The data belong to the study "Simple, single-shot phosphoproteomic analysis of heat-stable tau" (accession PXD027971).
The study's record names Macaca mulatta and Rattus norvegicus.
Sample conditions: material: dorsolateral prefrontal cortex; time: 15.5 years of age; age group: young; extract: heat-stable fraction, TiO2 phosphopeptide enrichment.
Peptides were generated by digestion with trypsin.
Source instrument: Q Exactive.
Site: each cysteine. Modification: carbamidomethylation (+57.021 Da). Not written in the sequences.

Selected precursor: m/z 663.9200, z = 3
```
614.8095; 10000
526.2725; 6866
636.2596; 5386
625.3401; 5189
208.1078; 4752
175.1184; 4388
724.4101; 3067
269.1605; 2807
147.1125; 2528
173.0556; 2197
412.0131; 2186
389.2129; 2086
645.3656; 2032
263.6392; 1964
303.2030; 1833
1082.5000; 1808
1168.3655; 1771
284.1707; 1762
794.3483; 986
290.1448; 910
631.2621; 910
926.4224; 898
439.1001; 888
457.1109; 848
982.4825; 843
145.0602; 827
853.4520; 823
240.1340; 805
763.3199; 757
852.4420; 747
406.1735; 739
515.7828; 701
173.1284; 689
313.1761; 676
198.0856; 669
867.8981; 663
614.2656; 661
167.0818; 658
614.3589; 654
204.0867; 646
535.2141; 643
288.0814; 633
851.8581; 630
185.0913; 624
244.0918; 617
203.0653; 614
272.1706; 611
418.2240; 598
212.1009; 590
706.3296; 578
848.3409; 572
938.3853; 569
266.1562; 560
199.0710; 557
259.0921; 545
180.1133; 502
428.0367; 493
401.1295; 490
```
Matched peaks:
  175.1184 y1
  263.6392 y4²⁺
  269.1605 b3-H3PO4
  290.1448 y2
  313.1761 y5²⁺
  389.2129 y3
  418.2240 y7-H2O²⁺
  526.2725 y4
  625.3401 y5
  631.2621 p-H3PO4³⁺
  724.4101 y6
  763.3199 y13-H3PO4²⁺
  853.4520 y7
  1168.3655 b10-H3PO4
Proposed sequence: S(ph)AKDS(ph)DDEEEVVHVDR (confidence 99%)
Mods: phosphorylation on S1 and phosphorylation on S5 | Molecular formula: C73H118N22O39P2 | Monoisotopic mass: 1988.7402 Da | Precursor error: -1.0 ppm | Bonds covered: 7 of 15 | Organism: Rattus norvegicus | Observed mass: 1988.738 Da | Residues whose order the peaks leave open: S1-E9